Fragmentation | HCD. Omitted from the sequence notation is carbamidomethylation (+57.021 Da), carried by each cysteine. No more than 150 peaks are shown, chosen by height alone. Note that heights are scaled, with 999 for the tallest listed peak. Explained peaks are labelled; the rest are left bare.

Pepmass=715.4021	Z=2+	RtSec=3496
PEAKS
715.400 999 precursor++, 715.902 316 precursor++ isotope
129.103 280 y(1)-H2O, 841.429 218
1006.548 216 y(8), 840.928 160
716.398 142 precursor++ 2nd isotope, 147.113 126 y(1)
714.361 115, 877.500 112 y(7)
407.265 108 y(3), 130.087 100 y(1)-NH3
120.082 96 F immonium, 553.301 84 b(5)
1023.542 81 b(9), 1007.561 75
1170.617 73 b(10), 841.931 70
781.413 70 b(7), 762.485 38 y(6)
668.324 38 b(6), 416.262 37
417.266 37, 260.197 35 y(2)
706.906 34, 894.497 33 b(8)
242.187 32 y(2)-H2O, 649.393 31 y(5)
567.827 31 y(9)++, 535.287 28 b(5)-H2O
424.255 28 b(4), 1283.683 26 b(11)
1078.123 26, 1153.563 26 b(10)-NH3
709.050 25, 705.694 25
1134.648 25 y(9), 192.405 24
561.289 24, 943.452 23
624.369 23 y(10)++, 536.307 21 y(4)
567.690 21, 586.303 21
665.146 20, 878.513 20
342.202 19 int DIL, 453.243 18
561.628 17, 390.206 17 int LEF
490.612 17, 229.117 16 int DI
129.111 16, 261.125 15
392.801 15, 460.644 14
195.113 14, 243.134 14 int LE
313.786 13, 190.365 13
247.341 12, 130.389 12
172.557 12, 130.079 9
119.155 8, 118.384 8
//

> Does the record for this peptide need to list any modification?
Yep: cyclisation to pyroglutamate on the N-terminus.

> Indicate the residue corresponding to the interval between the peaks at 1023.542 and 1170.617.
Observed 147.075, residue mass 147.068, matched to phenylalanine (F).

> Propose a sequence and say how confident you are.
1. (pyro)-QALKEDILEFIK (0.99)

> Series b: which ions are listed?
b4, b5, b6, b7, b8, b9, b10 and b11.

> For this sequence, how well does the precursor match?
The theoretical m/z is 715.4005, which gives an error of +2.2 ppm.